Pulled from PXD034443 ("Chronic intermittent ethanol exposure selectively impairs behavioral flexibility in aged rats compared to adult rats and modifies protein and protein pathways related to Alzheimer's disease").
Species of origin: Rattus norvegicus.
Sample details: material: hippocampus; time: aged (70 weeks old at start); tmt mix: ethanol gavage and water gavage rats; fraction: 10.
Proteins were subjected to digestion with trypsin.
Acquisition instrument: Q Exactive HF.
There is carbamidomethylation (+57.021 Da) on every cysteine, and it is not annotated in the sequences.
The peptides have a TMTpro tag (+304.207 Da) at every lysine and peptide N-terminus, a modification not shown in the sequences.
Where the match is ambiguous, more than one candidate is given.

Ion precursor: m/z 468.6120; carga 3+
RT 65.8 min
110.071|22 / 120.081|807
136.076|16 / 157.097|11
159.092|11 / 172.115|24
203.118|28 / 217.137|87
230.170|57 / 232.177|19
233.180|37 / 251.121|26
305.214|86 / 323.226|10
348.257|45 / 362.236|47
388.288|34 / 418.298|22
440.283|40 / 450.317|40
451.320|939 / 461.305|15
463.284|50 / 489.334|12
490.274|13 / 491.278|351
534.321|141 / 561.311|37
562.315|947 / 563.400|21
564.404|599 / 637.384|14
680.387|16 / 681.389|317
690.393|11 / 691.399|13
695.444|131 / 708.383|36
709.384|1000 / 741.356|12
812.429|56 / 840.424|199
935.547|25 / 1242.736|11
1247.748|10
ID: GEAFMLK
Est. probability: 99%
Chemical formula: C52[13C]14H108N10[15N]4O16S
Cleavages seen: 6 of 6
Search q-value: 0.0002
Protein match: Murinoglobulin-1 (Mug1, Q03626)
Residues: 818-824
Organism: Rattus norvegicus
Neutral mass: 1402.814 Da
Order not shown by the fragments: none
Peak identities:
y1 451.320
y2 564.404
y3 695.444
b1 362.236
b2 491.278
b3 562.315
b4 709.384
b5 840.424
a2 463.284
a3 534.321
a4 681.389
a5 812.429
Imm-F 120.081
intact tag 305.214